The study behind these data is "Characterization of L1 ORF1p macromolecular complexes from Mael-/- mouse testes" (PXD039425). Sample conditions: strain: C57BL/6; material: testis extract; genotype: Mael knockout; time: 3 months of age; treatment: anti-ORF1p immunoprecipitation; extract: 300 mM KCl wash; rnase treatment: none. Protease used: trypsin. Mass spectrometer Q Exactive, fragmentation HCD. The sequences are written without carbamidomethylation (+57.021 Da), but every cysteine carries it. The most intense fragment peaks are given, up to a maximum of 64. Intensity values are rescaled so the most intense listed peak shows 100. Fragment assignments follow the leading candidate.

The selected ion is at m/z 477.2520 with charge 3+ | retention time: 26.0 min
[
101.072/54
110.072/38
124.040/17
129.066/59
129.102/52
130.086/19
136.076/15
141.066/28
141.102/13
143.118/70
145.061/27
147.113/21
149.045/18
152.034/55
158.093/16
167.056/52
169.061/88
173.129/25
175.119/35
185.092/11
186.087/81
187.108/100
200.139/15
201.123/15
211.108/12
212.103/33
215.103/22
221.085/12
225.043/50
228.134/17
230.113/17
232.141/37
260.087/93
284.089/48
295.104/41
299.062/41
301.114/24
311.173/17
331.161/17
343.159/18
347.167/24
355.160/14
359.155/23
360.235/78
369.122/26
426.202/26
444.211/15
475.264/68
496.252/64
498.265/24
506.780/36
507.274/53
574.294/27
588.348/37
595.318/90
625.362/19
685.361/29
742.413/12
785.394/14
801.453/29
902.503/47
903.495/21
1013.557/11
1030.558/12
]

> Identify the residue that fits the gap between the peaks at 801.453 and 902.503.
gap=101.050; residue=threonine (T); residue mass=101.048

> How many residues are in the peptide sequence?
It contains 13 residues.

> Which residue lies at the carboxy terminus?
K, lysine.

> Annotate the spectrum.
169.061 [b2-NH3], 186.087 [b2], 360.235 [y3], 475.264 [y4], 101.072 [immonium Q], 507.274 [y9-NH3++], 129.102 [y1-H2O], 284.089 [b3-NH3], 902.503 [y8], 588.348 [y5], 506.780 [y9-H2O++], 801.453 [y7], 685.361 [y6-NH3], 301.114 [b3], 147.113 [y1], 130.086 [y1-NH3], 343.159 [QDV internal], 158.093 [a2], 444.211 [DVQT internal], 1030.558 [y9]

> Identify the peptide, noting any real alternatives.
  GQDVQTVNIDGRK (confidence 0.99)

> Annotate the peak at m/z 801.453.
m/z 801.453, ion y7, the last 7 residues (VNIDGRK), charge 1+.

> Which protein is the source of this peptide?
Sickle tail protein (Skt, A2AQ25), residues 1413 to 1425 (not unique: other genes encoding it, 1).

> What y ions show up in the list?
y1, y3, y4, y5, y7, y8 and y9.